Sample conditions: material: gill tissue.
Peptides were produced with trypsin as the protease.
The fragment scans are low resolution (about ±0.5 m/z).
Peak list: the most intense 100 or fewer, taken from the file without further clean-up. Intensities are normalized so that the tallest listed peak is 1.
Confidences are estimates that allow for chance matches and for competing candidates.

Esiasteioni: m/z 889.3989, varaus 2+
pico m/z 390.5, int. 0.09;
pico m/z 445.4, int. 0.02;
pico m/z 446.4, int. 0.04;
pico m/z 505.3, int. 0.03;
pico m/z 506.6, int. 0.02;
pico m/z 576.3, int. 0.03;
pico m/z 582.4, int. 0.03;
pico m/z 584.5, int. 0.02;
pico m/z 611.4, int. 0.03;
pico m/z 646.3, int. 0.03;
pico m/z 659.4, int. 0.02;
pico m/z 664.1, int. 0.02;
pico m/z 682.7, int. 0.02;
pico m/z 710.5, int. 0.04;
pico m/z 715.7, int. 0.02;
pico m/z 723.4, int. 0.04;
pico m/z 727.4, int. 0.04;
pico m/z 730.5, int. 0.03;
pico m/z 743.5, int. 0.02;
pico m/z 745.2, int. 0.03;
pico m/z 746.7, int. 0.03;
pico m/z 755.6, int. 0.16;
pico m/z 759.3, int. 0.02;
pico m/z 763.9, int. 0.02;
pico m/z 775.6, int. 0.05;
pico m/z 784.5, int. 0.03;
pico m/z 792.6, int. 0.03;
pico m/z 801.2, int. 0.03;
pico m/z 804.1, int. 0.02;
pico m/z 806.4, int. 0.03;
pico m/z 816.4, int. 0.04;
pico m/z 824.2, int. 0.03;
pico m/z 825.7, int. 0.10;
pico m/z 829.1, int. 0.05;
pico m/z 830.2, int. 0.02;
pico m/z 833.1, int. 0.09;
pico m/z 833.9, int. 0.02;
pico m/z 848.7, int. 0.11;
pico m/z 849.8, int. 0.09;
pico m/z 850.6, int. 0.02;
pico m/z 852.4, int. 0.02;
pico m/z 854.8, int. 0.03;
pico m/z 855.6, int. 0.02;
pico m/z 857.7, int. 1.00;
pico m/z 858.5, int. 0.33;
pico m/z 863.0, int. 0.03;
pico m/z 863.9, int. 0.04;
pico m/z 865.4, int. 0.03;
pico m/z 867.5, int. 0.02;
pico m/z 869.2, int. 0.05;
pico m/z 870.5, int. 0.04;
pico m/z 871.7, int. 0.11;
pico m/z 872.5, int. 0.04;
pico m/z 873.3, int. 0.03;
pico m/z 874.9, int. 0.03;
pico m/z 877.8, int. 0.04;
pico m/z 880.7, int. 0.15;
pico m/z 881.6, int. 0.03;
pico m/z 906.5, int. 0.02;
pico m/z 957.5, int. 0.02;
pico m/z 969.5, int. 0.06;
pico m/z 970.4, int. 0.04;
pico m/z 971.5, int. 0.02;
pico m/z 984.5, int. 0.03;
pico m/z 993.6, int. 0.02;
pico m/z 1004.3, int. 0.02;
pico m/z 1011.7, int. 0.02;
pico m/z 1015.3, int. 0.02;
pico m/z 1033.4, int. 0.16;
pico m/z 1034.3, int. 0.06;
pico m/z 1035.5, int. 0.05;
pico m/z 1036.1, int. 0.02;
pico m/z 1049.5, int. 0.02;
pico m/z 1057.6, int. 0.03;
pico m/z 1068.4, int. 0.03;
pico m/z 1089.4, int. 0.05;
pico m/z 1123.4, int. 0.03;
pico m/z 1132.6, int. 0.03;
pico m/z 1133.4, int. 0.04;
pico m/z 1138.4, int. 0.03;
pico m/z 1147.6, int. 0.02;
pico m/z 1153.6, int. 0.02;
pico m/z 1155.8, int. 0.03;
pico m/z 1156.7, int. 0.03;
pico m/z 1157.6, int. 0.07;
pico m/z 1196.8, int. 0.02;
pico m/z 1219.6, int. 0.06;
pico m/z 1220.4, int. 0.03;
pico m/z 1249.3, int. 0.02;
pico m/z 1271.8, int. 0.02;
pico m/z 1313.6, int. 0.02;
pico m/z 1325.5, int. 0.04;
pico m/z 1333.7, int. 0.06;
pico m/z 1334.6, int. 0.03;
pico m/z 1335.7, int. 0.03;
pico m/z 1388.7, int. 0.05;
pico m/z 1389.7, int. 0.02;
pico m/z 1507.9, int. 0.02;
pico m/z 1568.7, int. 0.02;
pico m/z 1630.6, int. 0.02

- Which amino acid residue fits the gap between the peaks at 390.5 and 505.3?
  Difference 114.8, in line with aspartate (D) (residue mass 115.0).

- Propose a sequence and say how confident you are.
  LPSFNSVYM(ox)M(ox)ADSGAR, probability 99%

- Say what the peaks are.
  y4: 390.5
y5 +D: 505.3
y6 +A: 576.3
y7 +M(ox): 723.4
y8 +M(ox): 870.5
y9 +Y: 1033.4
y10 +V: 1132.6
y11 +S: 1219.6
y12 +N: 1333.7
y15^2 +PSF: 833.1
b4: 445.4
b12: 1388.7
y8-H2O: 852.4
b7-H2O: 727.4
p-H2O^2: 880.7
y9+i: 1034.3
y12+i: 1334.6
b12+i: 1389.7

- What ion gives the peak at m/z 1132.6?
  The peak at m/z 1132.6 is y10: the last 10 residues (VYMMADSGAR), charge 1+.

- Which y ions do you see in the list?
  y4, y5, y6, y7, y8, y9, y10, y11, y12 and y15.